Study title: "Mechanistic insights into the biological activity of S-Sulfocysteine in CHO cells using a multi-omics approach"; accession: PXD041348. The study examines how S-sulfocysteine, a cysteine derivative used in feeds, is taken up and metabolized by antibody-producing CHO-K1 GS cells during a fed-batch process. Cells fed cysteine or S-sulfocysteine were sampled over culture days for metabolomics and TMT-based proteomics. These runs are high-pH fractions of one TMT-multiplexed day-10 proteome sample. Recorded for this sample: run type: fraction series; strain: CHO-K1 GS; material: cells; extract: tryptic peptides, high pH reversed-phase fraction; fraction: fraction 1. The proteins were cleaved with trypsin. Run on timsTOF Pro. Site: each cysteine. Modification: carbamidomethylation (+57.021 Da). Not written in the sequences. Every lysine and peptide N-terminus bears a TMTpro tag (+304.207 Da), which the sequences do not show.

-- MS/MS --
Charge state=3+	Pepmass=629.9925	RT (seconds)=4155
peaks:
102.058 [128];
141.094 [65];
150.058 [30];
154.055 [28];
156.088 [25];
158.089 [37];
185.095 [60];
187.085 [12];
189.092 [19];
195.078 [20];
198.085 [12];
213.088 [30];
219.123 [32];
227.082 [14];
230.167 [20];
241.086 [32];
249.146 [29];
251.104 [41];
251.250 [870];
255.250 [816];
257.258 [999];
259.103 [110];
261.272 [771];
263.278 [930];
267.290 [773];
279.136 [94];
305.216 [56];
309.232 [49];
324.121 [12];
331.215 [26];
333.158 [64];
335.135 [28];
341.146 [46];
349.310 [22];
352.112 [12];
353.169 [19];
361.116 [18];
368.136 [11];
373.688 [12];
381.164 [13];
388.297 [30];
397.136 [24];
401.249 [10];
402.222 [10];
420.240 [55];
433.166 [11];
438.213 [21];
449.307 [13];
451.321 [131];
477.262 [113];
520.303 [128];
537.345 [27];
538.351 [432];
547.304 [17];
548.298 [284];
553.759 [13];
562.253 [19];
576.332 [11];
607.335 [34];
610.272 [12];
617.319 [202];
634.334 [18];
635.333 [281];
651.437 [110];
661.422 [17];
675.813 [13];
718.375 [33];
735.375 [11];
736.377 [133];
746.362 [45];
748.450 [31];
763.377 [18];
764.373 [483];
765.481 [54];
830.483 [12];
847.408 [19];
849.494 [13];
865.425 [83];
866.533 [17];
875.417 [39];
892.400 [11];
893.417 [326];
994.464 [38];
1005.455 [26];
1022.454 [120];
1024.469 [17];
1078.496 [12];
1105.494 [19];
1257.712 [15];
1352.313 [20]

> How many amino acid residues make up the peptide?
12 residues long.

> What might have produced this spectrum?
DGASEEETNLSK
Certainty: fairly high, 90%

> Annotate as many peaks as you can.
{"451.32": "y1", "538.35": "y2", "651.44": "y3", "765.48": "y4", "866.53": "y5", "420.24": "b1", "477.26": "b2", "548.30": "b3", "635.33": "b4", "764.37": "b5", "893.42": "b6", "1022.45": "b7", "748.45": "y4-NH3", "849.49": "y5-NH3", "617.32": "b4-H2O", "746.36": "b5-H2O", "875.42": "b6-H2O", "1105.49": "b8-H2O", "520.30": "a3", "607.34": "a4", "736.38": "a5", "865.43": "a6", "994.46": "a7", "305.22": "intact tag"}

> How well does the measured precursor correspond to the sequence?
A theoretical m/z of 629.9979 puts the error at -8.6 ppm.

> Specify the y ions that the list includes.
y1, y2, y3, y4 and y5.

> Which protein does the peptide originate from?
Liver carboxylesterase B-1-like protein (H671_3g10564, A0A061I6Q8), residues 451 to 462; it is shared, with other genes numbering 4.

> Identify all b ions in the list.
b1, b2, b3, b4, b5, b6 and b7.